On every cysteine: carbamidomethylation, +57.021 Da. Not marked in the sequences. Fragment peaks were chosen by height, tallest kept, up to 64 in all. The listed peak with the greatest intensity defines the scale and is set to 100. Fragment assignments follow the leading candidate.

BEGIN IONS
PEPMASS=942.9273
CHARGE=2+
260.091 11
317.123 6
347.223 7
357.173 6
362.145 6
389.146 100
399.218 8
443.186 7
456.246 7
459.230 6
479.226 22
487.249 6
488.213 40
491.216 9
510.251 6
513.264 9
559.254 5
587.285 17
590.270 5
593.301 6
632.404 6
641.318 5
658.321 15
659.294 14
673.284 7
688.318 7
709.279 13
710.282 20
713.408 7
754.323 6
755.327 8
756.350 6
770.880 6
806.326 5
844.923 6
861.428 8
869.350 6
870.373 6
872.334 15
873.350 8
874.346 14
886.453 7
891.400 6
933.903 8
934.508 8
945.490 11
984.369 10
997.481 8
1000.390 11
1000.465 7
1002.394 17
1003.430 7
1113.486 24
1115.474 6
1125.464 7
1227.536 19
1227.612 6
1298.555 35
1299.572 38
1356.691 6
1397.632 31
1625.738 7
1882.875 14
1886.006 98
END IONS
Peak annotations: internal QEV 357.173 | b3 389.146 | internal QEVV 456.246 | y5 479.226 | b4 488.213 | b5 587.285 | b6 658.321 | y7 709.279 | b7-NH3 755.327 | y8 872.334 | p-H2O++ 933.903 | y9 1000.390 | y10 1113.486 | y11 1227.536 | y12 1298.555 | y13 1397.632 | y15 1625.738
Putative IDs:
* MQEVVANLQYDDGSGMK (prob. 0.99)
Modified residues: none; Calculated mass: 1883.8393 Da; Intensity explained: 43%; Cleavages seen: 10 of 16; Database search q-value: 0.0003; Protein: DNA damage-binding protein 1 (Ddb1, Q3U1J4); Residues: 1105-1121; Species: Mus musculus; Neutral mass: 1883.840 Da; Stretches of unproven order: M1-Q2, G13-K17

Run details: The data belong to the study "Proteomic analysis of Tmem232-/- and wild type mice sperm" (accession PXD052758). Species sampled: Mus musculus. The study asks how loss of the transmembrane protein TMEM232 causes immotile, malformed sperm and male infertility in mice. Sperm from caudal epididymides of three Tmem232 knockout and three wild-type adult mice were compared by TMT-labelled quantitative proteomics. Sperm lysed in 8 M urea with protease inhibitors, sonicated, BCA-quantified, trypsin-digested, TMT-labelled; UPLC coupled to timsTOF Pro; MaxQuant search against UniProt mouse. Sample details: material: sperm from caudal epididymis; time: 8 weeks old; multiplexed genotypes: Tmem232 knockout and wild type. Digestion of the proteins employed trypsin. Instrument | timsTOF Pro. These are deconvoluted peaks, so an ion of higher charge, the precursor included, can appear at its 1+ m/z.